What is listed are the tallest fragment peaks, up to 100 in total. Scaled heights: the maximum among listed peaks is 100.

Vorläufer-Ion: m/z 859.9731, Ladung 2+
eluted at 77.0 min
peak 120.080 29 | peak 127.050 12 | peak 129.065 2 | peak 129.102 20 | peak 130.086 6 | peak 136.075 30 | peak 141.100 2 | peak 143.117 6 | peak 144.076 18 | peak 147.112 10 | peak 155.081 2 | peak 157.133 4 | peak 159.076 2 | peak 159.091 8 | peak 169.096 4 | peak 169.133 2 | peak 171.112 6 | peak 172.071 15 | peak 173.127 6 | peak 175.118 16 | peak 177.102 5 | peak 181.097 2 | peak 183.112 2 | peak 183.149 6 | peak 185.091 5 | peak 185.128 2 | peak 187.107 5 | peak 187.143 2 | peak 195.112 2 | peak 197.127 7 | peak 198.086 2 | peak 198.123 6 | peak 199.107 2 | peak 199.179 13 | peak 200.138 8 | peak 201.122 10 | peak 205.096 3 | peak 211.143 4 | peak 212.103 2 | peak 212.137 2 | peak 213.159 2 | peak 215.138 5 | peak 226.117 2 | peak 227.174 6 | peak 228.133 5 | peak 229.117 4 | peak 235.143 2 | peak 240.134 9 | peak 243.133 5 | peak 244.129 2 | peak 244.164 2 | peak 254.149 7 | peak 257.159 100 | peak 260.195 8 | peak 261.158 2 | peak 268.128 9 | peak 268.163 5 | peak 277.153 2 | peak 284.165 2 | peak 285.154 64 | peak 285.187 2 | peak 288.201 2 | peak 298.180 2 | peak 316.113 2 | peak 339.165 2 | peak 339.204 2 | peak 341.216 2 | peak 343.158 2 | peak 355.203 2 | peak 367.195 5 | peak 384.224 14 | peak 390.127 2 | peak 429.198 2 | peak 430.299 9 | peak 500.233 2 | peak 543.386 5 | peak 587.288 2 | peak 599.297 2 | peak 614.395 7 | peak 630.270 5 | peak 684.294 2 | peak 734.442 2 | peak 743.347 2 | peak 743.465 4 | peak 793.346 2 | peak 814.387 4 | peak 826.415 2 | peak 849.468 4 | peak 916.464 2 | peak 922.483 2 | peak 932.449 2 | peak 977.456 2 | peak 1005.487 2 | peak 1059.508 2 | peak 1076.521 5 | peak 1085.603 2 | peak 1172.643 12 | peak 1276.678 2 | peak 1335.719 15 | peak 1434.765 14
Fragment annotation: 147.11 [y1 +K]; 260.20 [y2 +L]; 430.30 [y4 +AV]; 543.39 [y5 +I]; 743.47 [y7 +EA]; 1085.60 [y10 +NID]; 1172.64 [y11 +S]; 1335.72 [y12 +Y]; 1434.77 [y13 +V]; 172.07 [b1 +(cam)-N]; 285.15 [b2 +I]; 384.22 [b3 +V]; 129.10 [y1-H2O]; 130.09 [y1-NH3]; 268.13 [b2-NH3]; 367.20 [b3-NH3]; 144.08 [a1]; 257.16 [a2]; 143.12 [int AV-CO]; 157.13 [int AI-CO]; 171.11 [int AV]; 185.13 [int AI]; 200.14 [int NI-CO]; 201.12 [int ID-CO]; 213.16 [int IV]; 228.13 [int NI]; 229.12 [int ID]; 316.11 [int DEA]; 343.16 [int NID]; 429.20 [int IDEA]; 136.08 [immonium Y]
Top hit: (cam)-NIVYSNIDEAIAVLK (85%) or anything else (15%)
Modifications: carbamidomethylation on the N-terminus
Chemical formula: C77H127N19O25
Calculated monoisotopic mass: 1717.9251 Da
Mass error: +3.8 ppm
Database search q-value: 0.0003
Source protein: Large ribosomal subunit protein uL1c (rpl1, A0T0C1)
Location: 17-31

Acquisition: The sample is from Phaeodactylum tricornutum. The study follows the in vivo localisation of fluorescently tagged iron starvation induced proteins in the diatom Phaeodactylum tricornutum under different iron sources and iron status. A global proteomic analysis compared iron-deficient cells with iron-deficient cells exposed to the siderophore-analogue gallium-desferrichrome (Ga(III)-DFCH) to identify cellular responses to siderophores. Sample details: material: cells. The proteins had been digested by trypsin. The instrument was Q Exactive Plus.